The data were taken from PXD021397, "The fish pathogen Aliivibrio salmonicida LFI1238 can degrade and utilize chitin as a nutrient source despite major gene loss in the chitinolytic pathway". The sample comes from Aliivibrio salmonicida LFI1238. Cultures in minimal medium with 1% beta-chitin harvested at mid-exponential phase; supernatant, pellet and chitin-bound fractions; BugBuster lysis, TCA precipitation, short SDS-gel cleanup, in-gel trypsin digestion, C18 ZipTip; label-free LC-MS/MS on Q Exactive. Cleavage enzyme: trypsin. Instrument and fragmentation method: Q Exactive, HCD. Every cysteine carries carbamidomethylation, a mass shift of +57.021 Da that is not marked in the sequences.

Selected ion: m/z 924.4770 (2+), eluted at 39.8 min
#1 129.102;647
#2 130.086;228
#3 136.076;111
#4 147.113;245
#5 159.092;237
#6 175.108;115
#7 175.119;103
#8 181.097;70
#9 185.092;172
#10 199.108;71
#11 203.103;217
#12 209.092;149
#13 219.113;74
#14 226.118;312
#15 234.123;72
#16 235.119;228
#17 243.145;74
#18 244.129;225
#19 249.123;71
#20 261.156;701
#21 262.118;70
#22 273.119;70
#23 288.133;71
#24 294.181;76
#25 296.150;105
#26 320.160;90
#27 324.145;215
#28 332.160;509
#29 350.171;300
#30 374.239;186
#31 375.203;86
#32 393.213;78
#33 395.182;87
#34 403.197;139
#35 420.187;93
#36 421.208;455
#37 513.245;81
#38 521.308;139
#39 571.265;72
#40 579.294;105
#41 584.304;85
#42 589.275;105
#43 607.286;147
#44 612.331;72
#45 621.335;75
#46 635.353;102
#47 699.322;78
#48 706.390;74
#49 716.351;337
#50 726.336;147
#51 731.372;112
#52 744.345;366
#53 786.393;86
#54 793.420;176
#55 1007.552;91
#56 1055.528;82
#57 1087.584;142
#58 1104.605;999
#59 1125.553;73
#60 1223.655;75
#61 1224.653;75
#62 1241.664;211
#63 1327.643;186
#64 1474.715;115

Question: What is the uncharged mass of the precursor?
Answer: 1846.939 Da, calculated as (m/z − 1.00728) × 2.

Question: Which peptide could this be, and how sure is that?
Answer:
#1 TTFAWHPTISANFLNK - confident

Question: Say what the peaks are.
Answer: y1 = 147.113, y2 = 261.156, y3 = 374.239, y4 = 521.308, y5 = 635.353, y6 = 706.390, y7 = 793.420, y9 = 1007.552, y10 = 1104.605, y11 = 1241.664, y11++ = 621.335, b2 = 203.103, b3 = 350.171, b4 = 421.208, b5 = 607.286, b6 = 744.345, b9 = 1055.528, b12 = 1327.643, b13 = 1474.715, y1-H2O = 129.102, y1-NH3 = 130.086, y2-H2O = 243.145, y2-NH3 = 244.129, y10-NH3 = 1087.584, y11-H2O = 1223.655, y11-H2O++ = 612.331, b2-H2O = 185.092, b3-H2O = 332.160, b4-H2O = 403.197, b5-H2O = 589.275, b6-H2O = 726.336, a2 = 175.108, a4 = 393.213, a5 = 579.294, a6 = 716.351, int PT-H2O = 181.097, int PT = 199.108, int FA = 219.113, int NF-CO = 234.123, int HP = 235.119, int TF = 249.123, int NF = 262.118, int SAN = 273.119, int WH-CO = 296.150, int TFA = 320.160, int WH = 324.145, int NFL = 375.203, int AWH = 395.182, int SANF = 420.187, int PTISAN = 584.304, imm W = 159.092, y11-H2O isotope = 1224.653